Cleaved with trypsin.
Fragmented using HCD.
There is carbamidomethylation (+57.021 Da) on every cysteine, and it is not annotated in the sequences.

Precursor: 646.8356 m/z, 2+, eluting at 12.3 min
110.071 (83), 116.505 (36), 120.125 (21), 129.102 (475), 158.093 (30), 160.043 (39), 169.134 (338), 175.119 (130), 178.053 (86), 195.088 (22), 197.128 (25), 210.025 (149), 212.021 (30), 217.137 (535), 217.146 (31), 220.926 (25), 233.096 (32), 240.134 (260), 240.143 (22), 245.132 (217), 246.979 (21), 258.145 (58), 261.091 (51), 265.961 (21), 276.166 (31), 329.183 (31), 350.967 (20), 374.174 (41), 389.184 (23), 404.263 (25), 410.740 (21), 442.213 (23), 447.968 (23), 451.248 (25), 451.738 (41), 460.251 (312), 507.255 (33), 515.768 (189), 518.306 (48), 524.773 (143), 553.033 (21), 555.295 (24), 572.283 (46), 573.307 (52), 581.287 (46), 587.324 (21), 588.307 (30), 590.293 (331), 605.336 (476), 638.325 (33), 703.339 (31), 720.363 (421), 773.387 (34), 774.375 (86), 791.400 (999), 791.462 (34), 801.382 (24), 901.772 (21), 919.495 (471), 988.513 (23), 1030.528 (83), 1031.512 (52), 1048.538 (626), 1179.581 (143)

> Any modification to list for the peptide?
No.

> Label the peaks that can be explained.
175.12 y1 +R; 276.17 y2 +T; 404.26 y3 +K; 518.31 y4 +N; 605.34 y5 +S; 720.36 y6 +D; 791.40 y7 +A; 919.50 y8 +K; 460.25 y8++; 1048.54 y9 +E; 524.77 y9++; 1179.58 y10 +M; 590.29 y10++; 245.13 b2 +IM; 374.17 b3 +E; 573.31 b5 +KA; 158.09 y1-NH3; 587.32 y5-H2O; 588.31 y5-NH3; 703.34 y6-NH3; 773.39 y7-H2O; 774.38 y7-NH3; 451.25 y8-H2O++; 451.74 y8-NH3++; 1030.53 y9-H2O; 1031.51 y9-NH3; 515.77 y9-H2O++; 581.29 y10-H2O++; 555.30 b5-H2O; 217.14 a2; 638.33 p-NH3++; 233.10 internal ME-CO; 240.13 internal EK-H2O; 258.15 internal EK; 261.09 internal ME; 329.18 internal EKA; 389.18 internal MEK

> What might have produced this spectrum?
IMEKADSNKTR
Estimated confidence: confident, 99%

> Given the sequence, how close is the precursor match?
Compared with the calculated m/z (646.8350), the error amounts to +0.9 ppm.

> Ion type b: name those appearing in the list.
b2, b3 and b5.